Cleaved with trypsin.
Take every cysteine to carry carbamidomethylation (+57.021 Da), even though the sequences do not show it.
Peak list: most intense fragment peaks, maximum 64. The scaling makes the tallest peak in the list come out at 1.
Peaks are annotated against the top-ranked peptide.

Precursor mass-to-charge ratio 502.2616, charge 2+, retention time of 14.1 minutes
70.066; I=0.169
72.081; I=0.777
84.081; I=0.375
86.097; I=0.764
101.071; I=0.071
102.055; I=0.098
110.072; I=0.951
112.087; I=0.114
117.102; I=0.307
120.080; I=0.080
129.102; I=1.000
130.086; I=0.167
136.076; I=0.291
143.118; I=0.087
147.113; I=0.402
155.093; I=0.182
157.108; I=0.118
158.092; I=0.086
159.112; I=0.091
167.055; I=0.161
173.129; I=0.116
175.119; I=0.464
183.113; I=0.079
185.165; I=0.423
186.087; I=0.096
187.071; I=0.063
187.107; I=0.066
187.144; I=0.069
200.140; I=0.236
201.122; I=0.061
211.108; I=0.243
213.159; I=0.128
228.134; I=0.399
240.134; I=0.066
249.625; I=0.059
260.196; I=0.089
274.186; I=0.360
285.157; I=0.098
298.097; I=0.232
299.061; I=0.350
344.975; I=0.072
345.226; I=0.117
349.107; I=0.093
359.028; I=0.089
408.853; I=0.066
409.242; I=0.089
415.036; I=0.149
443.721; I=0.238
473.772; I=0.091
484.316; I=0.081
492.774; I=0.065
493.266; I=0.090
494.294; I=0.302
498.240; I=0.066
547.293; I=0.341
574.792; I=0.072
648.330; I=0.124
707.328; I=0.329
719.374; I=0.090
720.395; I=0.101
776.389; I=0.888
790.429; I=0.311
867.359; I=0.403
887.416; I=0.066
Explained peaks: y1 +R (175.119); y3 +VA (345.226); y5 +SD (547.293); y6 +T (648.330); y7 +A (719.374); y8 +G (776.389); b2 +VQ (228.134); b3 +G (285.157); y1-H2O (157.108); y1-NH3 (158.092); y9-NH3 (887.416); y9-H2O^2 (443.721); b2-NH3 (211.108); a2 (200.140); precursor-H2O^2 (493.266); Imm-V (72.081); Imm-Q (101.071); Imm-R-NH3 (112.087)
Leading candidate: VQGATSDVAR
Confidence: 0.99
Also possible: -
Modifications: none
Chemical formula: C40H70N14O16
Calculated mass: 1002.5094 Da
Precursor error: -0.8 ppm
Intensity explained: 32%
Cleavages seen: 6 of 9
Residues whose order the peaks leave open: V1-Q2, S6-D7, V8-A9